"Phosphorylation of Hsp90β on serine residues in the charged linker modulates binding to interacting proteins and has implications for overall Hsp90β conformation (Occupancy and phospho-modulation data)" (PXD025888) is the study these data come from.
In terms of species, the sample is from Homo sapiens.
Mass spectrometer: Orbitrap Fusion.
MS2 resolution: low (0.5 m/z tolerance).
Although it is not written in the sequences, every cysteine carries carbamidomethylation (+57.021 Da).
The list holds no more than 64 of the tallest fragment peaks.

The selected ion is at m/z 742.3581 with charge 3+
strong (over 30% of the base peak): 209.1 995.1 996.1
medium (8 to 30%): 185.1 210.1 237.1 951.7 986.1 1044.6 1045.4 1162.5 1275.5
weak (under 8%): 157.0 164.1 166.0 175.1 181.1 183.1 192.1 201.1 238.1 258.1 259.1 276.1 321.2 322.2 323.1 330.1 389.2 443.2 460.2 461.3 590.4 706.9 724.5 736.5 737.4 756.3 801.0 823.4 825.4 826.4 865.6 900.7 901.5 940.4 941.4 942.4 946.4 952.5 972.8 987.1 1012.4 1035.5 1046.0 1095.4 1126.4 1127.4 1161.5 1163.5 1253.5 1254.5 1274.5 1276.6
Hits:
- HVSTAEETVQEEER[Label:13C(6)15N(4)]EIYR[Label:13C(6)15N(4)] | confident, 99%
Precursor mass error: +0.6 ppm
Ions assigned: 995.1 (y16++), 209.1 (a2), 1044.6 (y17++), 237.1 (b2), 986.1 (y16-H2O++), 951.7 (y15++), 185.1 (y1), 865.6 (y13++), 801.0 (y12++), 461.3 (y3), 756.3 (y5), 590.4 (y4)